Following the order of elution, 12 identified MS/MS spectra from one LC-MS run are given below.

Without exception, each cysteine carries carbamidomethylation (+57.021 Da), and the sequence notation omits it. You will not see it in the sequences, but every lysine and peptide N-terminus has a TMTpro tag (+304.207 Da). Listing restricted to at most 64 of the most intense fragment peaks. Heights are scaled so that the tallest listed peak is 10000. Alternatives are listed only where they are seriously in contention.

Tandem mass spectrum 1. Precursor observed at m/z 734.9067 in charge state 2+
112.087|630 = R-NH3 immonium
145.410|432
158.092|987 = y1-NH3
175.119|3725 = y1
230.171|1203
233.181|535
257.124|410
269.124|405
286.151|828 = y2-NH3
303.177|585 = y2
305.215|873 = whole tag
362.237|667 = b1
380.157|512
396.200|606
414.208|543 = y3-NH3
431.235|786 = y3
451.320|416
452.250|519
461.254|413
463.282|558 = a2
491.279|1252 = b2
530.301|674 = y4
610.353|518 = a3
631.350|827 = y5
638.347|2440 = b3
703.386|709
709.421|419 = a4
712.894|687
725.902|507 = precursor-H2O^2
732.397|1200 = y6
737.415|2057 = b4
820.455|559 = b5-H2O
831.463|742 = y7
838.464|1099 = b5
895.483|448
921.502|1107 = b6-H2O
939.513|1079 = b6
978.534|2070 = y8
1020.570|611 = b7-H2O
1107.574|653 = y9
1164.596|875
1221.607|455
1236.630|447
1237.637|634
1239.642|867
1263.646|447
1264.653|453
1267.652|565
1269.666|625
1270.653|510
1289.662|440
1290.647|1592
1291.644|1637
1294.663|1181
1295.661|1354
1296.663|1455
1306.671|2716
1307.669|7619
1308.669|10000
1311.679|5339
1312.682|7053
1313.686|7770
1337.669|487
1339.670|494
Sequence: GEFVTTVQQR (confidence 0.99)

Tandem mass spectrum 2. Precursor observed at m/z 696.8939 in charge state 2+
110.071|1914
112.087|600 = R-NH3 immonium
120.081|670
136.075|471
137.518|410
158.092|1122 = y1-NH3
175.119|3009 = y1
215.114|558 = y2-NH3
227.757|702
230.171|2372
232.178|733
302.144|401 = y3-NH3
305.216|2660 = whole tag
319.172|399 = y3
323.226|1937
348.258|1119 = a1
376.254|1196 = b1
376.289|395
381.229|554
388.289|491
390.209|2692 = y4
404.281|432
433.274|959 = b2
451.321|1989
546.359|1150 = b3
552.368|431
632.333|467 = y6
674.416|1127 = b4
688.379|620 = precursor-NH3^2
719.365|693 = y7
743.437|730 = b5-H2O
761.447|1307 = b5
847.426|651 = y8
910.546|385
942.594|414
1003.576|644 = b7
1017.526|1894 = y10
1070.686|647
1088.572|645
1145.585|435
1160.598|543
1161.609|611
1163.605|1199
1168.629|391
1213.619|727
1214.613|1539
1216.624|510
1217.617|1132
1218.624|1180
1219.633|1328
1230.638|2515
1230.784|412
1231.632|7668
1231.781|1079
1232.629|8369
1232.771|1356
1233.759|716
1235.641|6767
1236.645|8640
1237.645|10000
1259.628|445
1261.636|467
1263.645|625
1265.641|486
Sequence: AGLQSLEASGR (confidence 0.99)

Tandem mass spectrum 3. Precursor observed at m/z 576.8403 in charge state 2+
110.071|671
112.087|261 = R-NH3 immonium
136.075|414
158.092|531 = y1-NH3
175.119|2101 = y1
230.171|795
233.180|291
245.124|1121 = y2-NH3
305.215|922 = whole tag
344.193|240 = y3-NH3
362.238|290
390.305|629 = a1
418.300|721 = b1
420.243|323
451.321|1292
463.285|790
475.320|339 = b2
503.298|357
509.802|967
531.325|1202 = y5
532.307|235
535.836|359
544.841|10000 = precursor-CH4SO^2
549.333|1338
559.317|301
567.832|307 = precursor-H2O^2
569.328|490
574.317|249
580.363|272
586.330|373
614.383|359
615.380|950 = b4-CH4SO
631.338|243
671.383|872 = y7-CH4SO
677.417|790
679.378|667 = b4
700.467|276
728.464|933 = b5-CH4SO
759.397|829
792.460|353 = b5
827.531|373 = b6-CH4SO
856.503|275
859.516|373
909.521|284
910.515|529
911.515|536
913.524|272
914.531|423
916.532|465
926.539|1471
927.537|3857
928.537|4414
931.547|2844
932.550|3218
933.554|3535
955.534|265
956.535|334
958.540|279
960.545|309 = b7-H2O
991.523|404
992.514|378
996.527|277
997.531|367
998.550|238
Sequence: LGM(ox)GLVSR (confidence 0.90)

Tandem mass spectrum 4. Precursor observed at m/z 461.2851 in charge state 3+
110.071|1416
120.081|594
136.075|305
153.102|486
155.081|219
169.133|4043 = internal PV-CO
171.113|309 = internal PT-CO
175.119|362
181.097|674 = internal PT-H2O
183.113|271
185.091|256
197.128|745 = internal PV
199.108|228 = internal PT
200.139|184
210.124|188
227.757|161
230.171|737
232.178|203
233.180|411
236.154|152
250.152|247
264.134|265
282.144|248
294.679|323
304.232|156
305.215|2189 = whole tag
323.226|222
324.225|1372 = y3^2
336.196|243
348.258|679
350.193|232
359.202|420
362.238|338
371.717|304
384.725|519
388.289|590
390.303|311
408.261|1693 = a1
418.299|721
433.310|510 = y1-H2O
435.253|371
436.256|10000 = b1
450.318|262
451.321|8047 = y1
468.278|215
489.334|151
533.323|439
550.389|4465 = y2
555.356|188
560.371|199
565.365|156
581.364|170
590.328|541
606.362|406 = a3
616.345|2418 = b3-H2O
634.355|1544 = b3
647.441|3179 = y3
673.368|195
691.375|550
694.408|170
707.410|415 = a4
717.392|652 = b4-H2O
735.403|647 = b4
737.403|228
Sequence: MPTTPVK (confidence 0.95)

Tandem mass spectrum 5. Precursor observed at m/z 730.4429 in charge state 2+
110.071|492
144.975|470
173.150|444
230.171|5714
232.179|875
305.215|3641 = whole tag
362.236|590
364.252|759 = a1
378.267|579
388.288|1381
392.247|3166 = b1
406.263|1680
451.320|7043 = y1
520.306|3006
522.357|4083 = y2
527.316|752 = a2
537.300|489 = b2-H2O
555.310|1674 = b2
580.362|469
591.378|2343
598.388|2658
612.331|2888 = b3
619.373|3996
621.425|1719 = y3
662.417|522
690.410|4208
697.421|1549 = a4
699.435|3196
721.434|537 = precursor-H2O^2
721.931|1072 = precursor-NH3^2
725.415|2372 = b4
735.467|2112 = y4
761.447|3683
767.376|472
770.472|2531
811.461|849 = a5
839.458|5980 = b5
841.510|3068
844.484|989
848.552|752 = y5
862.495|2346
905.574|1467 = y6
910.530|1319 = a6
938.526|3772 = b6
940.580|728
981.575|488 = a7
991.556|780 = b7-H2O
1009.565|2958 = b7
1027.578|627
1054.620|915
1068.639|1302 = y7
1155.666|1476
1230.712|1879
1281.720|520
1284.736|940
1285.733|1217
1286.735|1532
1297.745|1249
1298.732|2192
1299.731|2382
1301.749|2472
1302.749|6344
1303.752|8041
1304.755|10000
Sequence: SYGLNVAK (confidence 0.99)

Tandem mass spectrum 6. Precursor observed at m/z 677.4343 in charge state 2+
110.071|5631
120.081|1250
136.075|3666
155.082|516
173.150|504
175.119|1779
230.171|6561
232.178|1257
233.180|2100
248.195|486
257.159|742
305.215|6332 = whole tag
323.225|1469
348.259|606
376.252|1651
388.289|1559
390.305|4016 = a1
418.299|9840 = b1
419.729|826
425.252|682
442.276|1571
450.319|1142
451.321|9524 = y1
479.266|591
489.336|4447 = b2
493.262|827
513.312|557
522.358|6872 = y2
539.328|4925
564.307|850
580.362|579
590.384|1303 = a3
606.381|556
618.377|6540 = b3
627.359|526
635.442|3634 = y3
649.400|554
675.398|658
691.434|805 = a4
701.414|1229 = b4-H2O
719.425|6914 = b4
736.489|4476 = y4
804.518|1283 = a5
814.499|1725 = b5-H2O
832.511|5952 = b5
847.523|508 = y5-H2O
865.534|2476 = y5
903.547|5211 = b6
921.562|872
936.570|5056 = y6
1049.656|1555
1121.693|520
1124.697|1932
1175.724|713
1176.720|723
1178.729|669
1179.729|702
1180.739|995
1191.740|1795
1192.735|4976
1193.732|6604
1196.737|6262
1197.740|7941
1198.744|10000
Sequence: LAETLAK (confidence 0.99)

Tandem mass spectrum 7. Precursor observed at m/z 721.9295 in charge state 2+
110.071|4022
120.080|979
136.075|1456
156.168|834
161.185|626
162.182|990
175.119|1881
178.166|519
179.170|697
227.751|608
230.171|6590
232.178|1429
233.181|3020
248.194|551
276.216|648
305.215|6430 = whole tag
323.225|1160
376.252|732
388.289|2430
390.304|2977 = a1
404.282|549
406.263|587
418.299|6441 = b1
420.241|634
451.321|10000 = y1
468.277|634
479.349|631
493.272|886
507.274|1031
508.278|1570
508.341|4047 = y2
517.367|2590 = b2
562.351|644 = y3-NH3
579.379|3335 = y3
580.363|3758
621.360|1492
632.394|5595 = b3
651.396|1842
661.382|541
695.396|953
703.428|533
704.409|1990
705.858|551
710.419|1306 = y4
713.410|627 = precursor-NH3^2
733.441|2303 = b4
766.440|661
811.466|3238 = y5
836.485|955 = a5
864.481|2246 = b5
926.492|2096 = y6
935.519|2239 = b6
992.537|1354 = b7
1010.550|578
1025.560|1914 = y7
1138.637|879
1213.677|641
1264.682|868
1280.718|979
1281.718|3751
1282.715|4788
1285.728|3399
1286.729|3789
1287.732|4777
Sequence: LVDTMAGK (confidence 0.99)

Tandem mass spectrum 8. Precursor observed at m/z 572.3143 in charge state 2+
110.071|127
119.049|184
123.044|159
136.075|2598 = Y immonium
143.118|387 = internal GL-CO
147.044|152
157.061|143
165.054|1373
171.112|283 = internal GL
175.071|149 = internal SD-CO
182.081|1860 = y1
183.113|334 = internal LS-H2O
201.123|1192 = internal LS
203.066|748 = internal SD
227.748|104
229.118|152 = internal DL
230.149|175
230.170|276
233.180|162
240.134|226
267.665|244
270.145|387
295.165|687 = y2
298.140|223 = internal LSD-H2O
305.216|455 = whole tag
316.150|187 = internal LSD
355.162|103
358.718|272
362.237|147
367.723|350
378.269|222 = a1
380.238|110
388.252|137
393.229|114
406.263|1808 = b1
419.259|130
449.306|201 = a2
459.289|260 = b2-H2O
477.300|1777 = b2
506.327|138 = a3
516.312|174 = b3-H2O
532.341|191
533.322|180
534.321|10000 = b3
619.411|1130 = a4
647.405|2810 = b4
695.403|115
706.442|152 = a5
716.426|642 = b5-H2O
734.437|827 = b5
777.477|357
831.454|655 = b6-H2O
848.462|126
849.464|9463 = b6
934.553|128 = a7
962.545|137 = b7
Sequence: TAGLSDLY (confidence 0.99)

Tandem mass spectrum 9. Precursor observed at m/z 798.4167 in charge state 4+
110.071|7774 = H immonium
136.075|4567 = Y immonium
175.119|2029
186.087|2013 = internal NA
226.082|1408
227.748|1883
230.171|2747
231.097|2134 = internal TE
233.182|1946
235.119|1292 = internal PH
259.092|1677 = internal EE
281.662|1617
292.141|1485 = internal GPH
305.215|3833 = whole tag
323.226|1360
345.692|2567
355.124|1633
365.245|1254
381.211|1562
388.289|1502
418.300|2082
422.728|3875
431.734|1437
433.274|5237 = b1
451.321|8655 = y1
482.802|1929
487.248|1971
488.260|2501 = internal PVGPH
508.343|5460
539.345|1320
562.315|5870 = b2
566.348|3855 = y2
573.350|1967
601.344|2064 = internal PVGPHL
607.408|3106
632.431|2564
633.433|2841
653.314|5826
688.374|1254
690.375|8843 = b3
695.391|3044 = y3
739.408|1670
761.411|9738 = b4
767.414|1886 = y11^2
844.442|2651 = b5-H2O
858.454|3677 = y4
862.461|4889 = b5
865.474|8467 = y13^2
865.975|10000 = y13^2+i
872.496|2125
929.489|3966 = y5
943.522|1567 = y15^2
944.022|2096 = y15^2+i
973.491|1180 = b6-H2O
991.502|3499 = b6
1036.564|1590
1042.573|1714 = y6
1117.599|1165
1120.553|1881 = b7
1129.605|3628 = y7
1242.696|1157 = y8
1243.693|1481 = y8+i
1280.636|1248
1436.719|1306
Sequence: QEQATEENAGVPVGPHLSLAYEDK (confidence 0.99)

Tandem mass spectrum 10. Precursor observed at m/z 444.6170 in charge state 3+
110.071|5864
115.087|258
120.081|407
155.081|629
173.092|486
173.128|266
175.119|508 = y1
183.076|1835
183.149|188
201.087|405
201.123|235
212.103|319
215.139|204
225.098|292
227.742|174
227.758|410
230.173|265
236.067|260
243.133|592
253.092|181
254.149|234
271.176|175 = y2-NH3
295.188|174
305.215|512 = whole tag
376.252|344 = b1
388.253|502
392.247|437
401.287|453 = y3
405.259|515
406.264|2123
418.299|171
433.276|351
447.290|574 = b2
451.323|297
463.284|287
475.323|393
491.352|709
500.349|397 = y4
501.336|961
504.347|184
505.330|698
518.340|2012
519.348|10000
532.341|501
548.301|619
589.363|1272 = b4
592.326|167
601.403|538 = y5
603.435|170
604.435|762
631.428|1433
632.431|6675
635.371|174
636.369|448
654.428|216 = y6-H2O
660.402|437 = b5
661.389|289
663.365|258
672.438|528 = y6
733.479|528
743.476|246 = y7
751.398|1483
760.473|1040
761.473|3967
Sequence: AAAAAATVLLR (confidence 0.90)

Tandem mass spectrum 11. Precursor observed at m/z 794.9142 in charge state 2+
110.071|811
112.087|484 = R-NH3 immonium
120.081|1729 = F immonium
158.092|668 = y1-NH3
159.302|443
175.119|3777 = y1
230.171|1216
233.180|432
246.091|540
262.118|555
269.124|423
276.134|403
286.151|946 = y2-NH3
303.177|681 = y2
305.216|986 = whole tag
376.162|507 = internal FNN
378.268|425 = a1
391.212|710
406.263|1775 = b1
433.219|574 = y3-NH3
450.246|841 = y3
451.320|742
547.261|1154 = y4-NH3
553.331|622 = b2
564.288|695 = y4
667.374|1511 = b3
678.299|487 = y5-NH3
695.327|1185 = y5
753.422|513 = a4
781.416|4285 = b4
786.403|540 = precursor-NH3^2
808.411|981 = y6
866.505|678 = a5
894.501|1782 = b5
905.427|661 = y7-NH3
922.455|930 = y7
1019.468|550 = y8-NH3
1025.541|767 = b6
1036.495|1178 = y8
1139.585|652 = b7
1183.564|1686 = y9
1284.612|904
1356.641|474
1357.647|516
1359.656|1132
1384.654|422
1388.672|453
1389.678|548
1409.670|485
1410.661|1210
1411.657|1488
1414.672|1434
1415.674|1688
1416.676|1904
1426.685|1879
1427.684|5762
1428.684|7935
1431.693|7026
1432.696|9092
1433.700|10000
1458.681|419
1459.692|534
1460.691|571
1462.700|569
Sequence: TFNNIMNFQR (confidence 0.99)

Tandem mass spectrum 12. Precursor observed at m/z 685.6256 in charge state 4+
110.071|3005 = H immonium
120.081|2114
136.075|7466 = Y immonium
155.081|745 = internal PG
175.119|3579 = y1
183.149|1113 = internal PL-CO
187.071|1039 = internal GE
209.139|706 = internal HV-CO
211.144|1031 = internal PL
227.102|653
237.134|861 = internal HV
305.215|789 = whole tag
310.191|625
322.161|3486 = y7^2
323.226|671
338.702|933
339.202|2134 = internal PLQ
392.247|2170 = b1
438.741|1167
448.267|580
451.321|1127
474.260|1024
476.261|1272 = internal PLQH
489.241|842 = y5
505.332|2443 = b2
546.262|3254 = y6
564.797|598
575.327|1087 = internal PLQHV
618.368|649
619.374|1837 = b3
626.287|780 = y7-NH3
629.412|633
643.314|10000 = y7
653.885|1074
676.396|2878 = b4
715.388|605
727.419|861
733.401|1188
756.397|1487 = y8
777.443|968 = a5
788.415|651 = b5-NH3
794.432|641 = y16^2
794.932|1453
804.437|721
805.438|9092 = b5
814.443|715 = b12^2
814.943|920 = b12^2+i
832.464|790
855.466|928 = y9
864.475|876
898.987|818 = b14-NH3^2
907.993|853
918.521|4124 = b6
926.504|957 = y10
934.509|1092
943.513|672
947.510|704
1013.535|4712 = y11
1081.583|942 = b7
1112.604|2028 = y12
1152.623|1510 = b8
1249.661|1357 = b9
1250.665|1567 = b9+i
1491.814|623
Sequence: SINGELYAPLQHVSAVLPGGAADR (confidence 0.99)

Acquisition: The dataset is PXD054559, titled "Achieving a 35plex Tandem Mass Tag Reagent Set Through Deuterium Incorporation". The sample is from Homo sapiens. Sample conditions: material: cells. Peptides were produced with trypsin as the protease. Fragmentation: HCD.